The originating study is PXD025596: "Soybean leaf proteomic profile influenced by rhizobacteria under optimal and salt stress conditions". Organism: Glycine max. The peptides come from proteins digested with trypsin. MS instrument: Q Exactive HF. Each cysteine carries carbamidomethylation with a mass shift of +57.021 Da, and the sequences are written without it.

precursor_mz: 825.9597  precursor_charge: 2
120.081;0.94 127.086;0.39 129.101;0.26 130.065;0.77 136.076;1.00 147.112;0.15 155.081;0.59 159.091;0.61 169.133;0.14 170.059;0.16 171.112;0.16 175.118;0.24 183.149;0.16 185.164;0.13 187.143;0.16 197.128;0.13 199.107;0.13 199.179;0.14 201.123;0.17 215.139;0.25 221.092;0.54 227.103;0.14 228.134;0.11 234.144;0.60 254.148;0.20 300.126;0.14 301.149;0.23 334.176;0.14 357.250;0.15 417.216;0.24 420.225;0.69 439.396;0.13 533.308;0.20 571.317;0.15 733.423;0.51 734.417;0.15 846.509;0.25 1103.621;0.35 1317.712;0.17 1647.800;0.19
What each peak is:
  147.112 y1 +K
  234.144 y2 +S
  420.225 y3 +W
  533.308 y4 +L
  733.423 y6 +SL
  846.509 y7 +L
  221.092 b2 +YG
  334.176 b3 +L
  129.101 y1-H2O
  417.216 b4-H2O
  171.112 int. GL
  187.143 int. LT-CO
  197.128 int. LT-H2O
  201.123 int. LS
  215.139 int. LT
  136.076 Imm-Y
  159.091 Imm-W
Possible identities:
1. YGLTLEQLSLLWSK (99%)
Molecular formula: C78H123N17O22
Bonds covered: 8 of 13
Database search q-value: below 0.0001
Observed mass: 1649.905 Da